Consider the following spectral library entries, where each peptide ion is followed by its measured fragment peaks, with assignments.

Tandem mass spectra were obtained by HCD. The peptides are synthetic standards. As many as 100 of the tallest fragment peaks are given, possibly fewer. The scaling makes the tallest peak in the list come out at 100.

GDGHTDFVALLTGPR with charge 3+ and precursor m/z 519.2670
110.071 5 H immonium
120.081 11 F immonium
127.086 2 internal GP-CO
155.081 2 internal GP
157.133 8 internal AL-CO
158.092 3 y1-NH3
167.092 1 internal GH-CO
171.149 3
175.119 10 y1
185.128 4 internal AL
187.143 3 internal LT-CO
195.088 3 internal GH
199.180 6 internal LL-CO
212.140 3
215.113 2
215.139 4 internal LT
219.149 2
227.175 3 internal LL
255.145 16 y2-NH3
263.161 2 y5-H2O²⁺
272.171 6 y2
310.125 2
312.166 15 y3-NH3
319.132 8
319.703 3 y6-H2O²⁺
329.193 40 y3
339.140 5 a4
342.640 2
343.135 2
351.645 9
354.141 2 internal HTD
365.643 1 b7²⁺
367.135 6 b4
369.188 2
378.668 3
386.216 5
387.164 2
392.175 3
392.670 3
395.204 4
401.179 13
410.179 2
411.159 4 internal DGHT
412.230 3 y4-H2O
413.214 9 y4-NH3
428.190 1
430.240 100 y4
436.697 6
440.222 3
450.173 2 b5-H2O
468.181 4 b5
499.297 2
504.222 2
508.288 2
514.201 1
525.314 11 y5-H2O
526.189 2
526.303 3 y5-NH3
530.235 1
543.325 69 y5
547.191 2
558.230 2
565.198 7 b6-H2O
583.210 13 b6
609.231 1
619.247 1
637.256 4
638.399 5 y6-H2O
639.394 2
641.277 1
654.247 3
656.409 33 y6
657.297 2
673.255 2
684.268 4
685.254 2
694.253 1
702.284 10 a7
709.435 5 y7-H2O
712.266 15 b7-H2O
727.446 39 y7
728.318 2
730.278 33 b7
756.295 2
767.324 2
773.324 2
783.321 5
801.326 14
811.334 8 b8-H2O
829.347 23 b8
843.358 2
855.365 2
872.391 5 a9
882.375 9 b9-H2O
900.383 35 b9
914.394 3
985.471 1 a10
995.457 2 b10-H2O
996.471 2
1013.470 10 b10
Conf.: 0.99

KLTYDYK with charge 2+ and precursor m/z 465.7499
129.103 34 y1-H2O
130.087 1 y1-NH3
136.076 1 Y immonium
147.113 6 y1
197.165 3
224.176 1 b2-H2O
225.160 2 b2-NH3
242.187 5 b2
292.166 4 y2-H2O
310.176 100 y2
343.234 1 b3
380.144 1 internal TYD
423.208 2
425.206 1 y3
448.233 4
456.747 13 p-H2O²⁺
457.239 70 p-NH3²⁺
493.230 1 internal LTYD
588.267 2 y4
593.328 1 a5
603.314 3 b5-H2O
604.301 7 b5-NH3
621.325 52 b5
689.315 17 y5
784.388 3 b6
802.400 19 y6
Conf.: 0.99

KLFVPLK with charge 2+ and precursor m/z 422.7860
129.103 87 y1-H2O
130.087 12 y1-NH3
147.113 33 y1
183.150 3 internal PL-CO
197.165 13
211.145 4 internal PL
214.192 1 a2
224.176 3 b2-H2O
225.160 8 b2-NH3
231.150 1
242.187 9 b2
260.197 4 y2
261.160 2 internal LF
284.679 1 b5-NH3²⁺
293.192 3 b5²⁺
339.240 4 y3-H2O
344.198 1 internal FVP
357.250 59 y3
360.229 1 internal LFV
372.229 2 b3-NH3
389.256 2 b3
405.270 1
413.783 3 p-H2O²⁺
414.275 100 p-NH3²⁺
443.302 2
456.319 8 y4
457.282 2 internal LFVP
460.329 2 a4
471.298 5 b4-NH3
488.325 11 b4
585.378 2 b5
603.388 31 y5
670.468 2 a6
681.436 2 b6-NH3
698.462 9 b6
716.473 31 y6
726.457 1
Conf.: 0.99

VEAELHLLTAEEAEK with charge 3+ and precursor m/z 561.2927
110.071 48 H immonium
129.102 17 y1-H2O
130.086 14 y1-NH3
147.113 26 y1
155.081 4 internal TA-H2O
156.101 3
166.061 4
173.092 14 internal TA
183.076 7 internal EA-H2O
183.113 7
201.089 29 internal EA
201.123 100 a2
215.139 3 internal LT
223.155 19 internal LH-CO
229.118 43 b2
234.124 4
240.134 7
251.150 35 internal LH
258.145 20 y2-H2O
259.093 5 internal EE
276.155 15 y2
284.124 4 internal TAE-H2O
293.123 2
300.155 3 b3
302.134 6 internal TAE
312.119 10 internal EAE-H2O
314.170 3 internal AEL
330.129 25 internal EAE
340.174 4 b6²⁺
346.224 5
347.192 28 y3
362.182 4 internal ELH-H2O
364.234 15 internal LHL
380.193 8 internal ELH
401.162 3
406.209 2
415.217 5 internal LTAE
423.235 18
431.176 5 internal TAEE
443.213 3 internal EAEL
447.270 3
451.230 32 internal AELH
458.224 7 y4-H2O
465.282 3 internal HLLT
476.235 19 y4
484.204 3
493.275 4 internal ELHL
502.214 5
534.266 7
535.258 3
536.321 13
544.259 4
552.277 10
564.314 24
570.798 36 y10²⁺
580.272 18
587.267 3 y5-H2O
597.288 3
605.277 12 y5
615.296 4
627.340 9 y11²⁺
631.255 3
649.402 3
665.361 9
675.346 7
676.315 19 y6
677.414 8
679.340 5 b6
682.858 3 y12-H2O²⁺
691.857 2 y12²⁺
693.356 14
727.380 15 y13²⁺
744.342 3
759.347 3 y7-H2O
760.444 4
777.362 39 y7
782.897 9 y14-H2O²⁺
788.428 4
791.903 11 y14²⁺
794.403 4
806.439 7
831.473 3
849.481 3
865.441 4
872.439 5 y8-H2O
889.478 5
890.447 56 y8
907.493 5
960.514 4
978.524 8
985.520 3 y9-H2O
994.485 4
1003.531 40 y9
1089.554 3
1107.568 8
1140.589 17 y10
1218.603 2
1236.616 3
1253.674 2 y11
1307.661 3
Conf.: 0.99

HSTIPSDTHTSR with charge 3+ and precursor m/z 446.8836
110.071 50 H immonium
171.076 2 internal ST-H2O
175.118 3 y1
179.092 1
183.148 7 internal IP-CO
185.092 1 internal PS
187.144 8 internal TI-CO
189.087 2 internal ST
197.103 2 a2
201.123 1
207.087 3 b2-H2O
211.143 3 internal IP
215.138 2 internal TI
225.098 20 b2
229.117 2
239.113 5 internal TH
241.626 4 y4-H2O²⁺
241.644 7
250.632 20 y4²⁺
262.150 5 y2
268.645 2 b5²⁺
276.154 1
282.107 3 internal PSD-H2O
284.160 8
292.150 9 y5-H2O²⁺
300.118 7 internal PSD
301.155 44 y5²⁺
308.134 4 b3-H2O
310.173 2
319.830 4
326.145 5 b3
341.137 6
345.224 3
358.668 4 y6²⁺
363.198 26 y3
367.205 3
393.224 2
395.203 3
402.686 1
410.711 6
411.235 2 a4
415.697 2
420.200 3 b8²⁺
421.218 10 b4-H2O
426.208 2
428.230 2
428.875 4
432.209 2
432.701 2
434.877 22
435.211 26
437.218 2
439.229 28 b4
440.880 90 p-H2O³⁺
441.214 100 p-H2O³⁺+i
441.705 10 y8-H2O²⁺
450.711 64 y8²⁺
451.176 2
465.724 2
470.236 1
470.727 2
474.731 2
479.241 6
479.729 1
480.222 1
482.281 2
484.230 1
488.728 3 b9²⁺
498.223 2
500.256 17 y4
507.253 6 y9²⁺
510.233 1
520.248 2
539.250 2 b10²⁺
544.320 1
557.777 2 y10²⁺
583.282 1
584.276 2 y5-NH3
592.284 4 y11-H2O²⁺
601.300 13 y5
601.794 4
605.304 2 b6-H2O
606.286 1
617.268 4
623.310 1 b6
646.373 1
647.270 2
665.279 3
681.266 8
702.318 2
716.331 7 y6
720.329 7 b7-H2O
738.340 15 b7
794.325 3
803.363 9 y7
821.383 4 b8-H2O
839.388 5 b8
858.383 3
882.405 4 y8-H2O
900.414 29 y8
Conf.: 0.99

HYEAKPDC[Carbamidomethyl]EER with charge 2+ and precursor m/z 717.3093
102.414 2
110.071 93 H immonium
114.474 3
129.102 22
136.075 9 Y immonium
175.119 20 y1
175.858 4
185.153 5
197.558 5
200.140 10 internal AK
205.352 6
215.778 6
228.113 11
229.191 6
233.867 6
238.172 6
273.134 95 a2
288.110 6
293.114 15 internal YE
301.129 74 b2
304.160 28 y2
310.360 7
314.882 7
348.645 6
364.149 6 internal YEA
373.109 7
412.161 53 b3-H2O
430.175 16 b3
559.125 8
593.235 54 y4
631.205 7 internal PDC[Carbamidomethyl]EE
640.255 6
648.784 10 y10²⁺
708.255 10 y5
788.286 7 y6-NH3
805.316 100 y6
806.310 11
865.628 8
909.031 8
933.409 18 y7
986.048 7
1004.438 46 y8
1099.434 6
1115.495 15
1133.491 77 y9
1219.524 7
1296.550 46 y10
Conf.: 0.99